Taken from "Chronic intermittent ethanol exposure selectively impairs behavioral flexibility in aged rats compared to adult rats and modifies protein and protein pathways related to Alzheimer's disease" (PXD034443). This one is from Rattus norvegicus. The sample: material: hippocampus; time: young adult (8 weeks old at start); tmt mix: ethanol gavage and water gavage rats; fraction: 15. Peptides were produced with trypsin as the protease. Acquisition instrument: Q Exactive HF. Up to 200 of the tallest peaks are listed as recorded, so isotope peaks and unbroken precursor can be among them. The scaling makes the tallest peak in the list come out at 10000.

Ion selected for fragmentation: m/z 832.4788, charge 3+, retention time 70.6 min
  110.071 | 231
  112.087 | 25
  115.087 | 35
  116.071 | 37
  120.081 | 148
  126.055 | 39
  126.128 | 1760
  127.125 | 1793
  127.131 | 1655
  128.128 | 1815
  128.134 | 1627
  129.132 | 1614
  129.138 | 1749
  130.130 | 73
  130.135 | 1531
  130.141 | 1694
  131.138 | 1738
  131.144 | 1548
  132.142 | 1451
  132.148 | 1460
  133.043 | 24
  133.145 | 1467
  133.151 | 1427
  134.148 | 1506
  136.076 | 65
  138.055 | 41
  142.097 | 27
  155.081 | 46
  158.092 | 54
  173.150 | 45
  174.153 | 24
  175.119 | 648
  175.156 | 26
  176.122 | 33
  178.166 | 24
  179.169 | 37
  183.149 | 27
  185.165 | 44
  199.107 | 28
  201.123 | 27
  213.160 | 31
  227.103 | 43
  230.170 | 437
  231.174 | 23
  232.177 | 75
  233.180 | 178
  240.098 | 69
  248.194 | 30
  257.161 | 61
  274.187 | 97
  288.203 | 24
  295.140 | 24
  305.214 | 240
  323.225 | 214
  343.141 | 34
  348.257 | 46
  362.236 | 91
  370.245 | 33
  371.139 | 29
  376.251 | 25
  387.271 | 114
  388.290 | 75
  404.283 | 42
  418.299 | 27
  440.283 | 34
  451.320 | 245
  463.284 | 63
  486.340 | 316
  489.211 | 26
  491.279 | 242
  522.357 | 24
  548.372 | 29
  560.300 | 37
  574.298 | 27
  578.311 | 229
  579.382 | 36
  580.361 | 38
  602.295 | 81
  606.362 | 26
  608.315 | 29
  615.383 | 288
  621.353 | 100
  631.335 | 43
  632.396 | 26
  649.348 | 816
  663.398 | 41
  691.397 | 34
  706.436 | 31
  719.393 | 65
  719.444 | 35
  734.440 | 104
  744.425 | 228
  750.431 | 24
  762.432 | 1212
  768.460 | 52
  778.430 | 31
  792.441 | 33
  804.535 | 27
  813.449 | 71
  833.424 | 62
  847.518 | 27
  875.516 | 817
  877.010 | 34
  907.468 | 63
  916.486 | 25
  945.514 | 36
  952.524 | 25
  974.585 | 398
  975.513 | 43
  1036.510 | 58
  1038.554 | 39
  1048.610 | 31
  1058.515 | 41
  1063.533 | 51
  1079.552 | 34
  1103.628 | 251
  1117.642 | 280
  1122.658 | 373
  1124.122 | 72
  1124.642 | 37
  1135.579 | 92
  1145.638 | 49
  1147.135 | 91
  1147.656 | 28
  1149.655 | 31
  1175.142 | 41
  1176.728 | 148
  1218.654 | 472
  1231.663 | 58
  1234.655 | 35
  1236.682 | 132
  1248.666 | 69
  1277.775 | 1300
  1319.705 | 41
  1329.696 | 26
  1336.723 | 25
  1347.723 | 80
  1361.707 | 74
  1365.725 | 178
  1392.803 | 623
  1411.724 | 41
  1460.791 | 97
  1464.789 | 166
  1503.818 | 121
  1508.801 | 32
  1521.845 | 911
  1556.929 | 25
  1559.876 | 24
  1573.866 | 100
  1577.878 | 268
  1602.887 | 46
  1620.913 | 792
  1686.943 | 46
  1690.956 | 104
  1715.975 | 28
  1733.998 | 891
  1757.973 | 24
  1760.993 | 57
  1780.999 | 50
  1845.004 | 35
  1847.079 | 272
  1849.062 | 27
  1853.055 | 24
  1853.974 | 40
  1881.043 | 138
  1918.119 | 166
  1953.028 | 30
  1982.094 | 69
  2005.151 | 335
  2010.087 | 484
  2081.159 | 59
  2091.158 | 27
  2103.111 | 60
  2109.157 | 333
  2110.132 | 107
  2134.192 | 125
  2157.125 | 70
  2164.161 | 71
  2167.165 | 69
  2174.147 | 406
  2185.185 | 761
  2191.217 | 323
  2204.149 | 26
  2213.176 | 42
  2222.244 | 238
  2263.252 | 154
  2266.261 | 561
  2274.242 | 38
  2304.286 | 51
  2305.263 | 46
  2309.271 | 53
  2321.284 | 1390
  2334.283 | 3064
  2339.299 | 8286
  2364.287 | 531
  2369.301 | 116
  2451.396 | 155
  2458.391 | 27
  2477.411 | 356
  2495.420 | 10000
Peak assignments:
112.087 R-NH3 immonium
126.128 tag reporter
127.125 tag reporter
127.131 tag reporter
128.128 tag reporter
128.134 tag reporter
129.132 tag reporter
129.138 tag reporter
130.130 tag reporter
130.135 tag reporter
130.141 tag reporter
131.138 tag reporter
131.144 tag reporter
132.142 tag reporter
132.148 tag reporter
133.145 tag reporter
133.151 tag reporter
134.148 tag reporter
158.092 y1-NH3
175.119 y1
176.122 y1 isotope
257.161 y2-NH3
274.187 y2
305.214 cleaved tag
362.236 b1
370.245 y3-NH3
387.271 y3
463.284 a2
486.340 y4
491.279 b2
560.300 b3-H2O
578.311 b3
615.383 y5
621.353 a4
631.335 b4-H2O
649.348 b4
663.398 internal-TK[+304.2071]E
691.397 internal-K[+304.2071]EE
734.440 a5
744.425 y6
762.432 b5
778.430 internal-EN[+0.9840]TK[+304.2071]
792.441 internal-TK[+304.2071]EE
847.518 a6
875.516 b6
974.585 b7
1103.628 b8
1176.728 y7
1218.654 b9
1277.775 y8
1319.705 b10
1392.803 y9
1521.845 y10
1620.913 y11
1715.975 y12-H2O
1733.998 y12
1847.079 y13
1853.055 a12
1881.043 b12
1918.119 y14
1982.094 a13
2005.151 y15
2010.087 b13
2081.159 a14
2091.158 b14-H2O
2109.157 b14
2134.192 y16
2222.244 b15
2304.286 b16-NH3
2495.420 precursor
Proposed sequence: [+304.2071]-GESAILVEN[+0.9840]TK[+304.2071]EEVIVR (0.99)
Intensity explained: 68%
Bond coverage: 16 of 16
From protein: Reticulon-4 (Rtn4, Q9JK11)
Taxon: Rattus norvegicus
Precursor neutral mass: 2494.415 Da